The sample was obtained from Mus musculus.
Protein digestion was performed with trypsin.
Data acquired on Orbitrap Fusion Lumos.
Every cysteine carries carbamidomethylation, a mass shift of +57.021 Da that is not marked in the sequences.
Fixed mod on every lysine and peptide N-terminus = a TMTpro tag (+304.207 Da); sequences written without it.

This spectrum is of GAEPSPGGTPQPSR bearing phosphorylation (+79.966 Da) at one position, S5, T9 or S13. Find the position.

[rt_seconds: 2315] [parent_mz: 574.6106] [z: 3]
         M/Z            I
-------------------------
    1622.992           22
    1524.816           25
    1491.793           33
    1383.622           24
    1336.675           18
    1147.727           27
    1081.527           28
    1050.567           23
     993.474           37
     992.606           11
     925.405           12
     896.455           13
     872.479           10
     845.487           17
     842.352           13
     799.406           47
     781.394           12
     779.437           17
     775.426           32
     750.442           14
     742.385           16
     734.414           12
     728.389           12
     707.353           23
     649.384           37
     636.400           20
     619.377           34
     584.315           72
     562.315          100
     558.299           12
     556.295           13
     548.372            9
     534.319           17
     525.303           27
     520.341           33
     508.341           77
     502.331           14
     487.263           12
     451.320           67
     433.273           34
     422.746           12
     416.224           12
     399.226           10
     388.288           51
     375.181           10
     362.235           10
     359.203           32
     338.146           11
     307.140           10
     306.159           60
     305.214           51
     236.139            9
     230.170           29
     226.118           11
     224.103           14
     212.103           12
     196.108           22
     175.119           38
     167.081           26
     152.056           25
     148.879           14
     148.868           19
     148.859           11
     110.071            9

The residue carrying it is S5: GAEPS[+79.9663]PGGTPQPSR. What is seen for y7 at 742.385, y8 at 799.406 and y9 at 896.455 fits S5 and does not fit T9. S5, not S13, is consistent with y3 at 359.203, y5 at 584.315 and y8 at 799.406.

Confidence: very high
Assigned peaks:
| m/z | ion |
|---|---|
| 175.119 | y1 |
| 359.203 | y3 |
| 487.263 | y4 |
| 584.315 | y5 |
| 742.385 | y7 |
| 799.406 | y8 |
| 896.455 | y9 |
| 362.235 | b1 |
| 433.273 | b2 |
| 562.315 | b3 |
| 781.394 | y8-H2O |
| 728.389 | b5-H3PO4 |
| 534.319 | a3 |
| 212.103 | PGG internal |
| 305.214 | tag ion |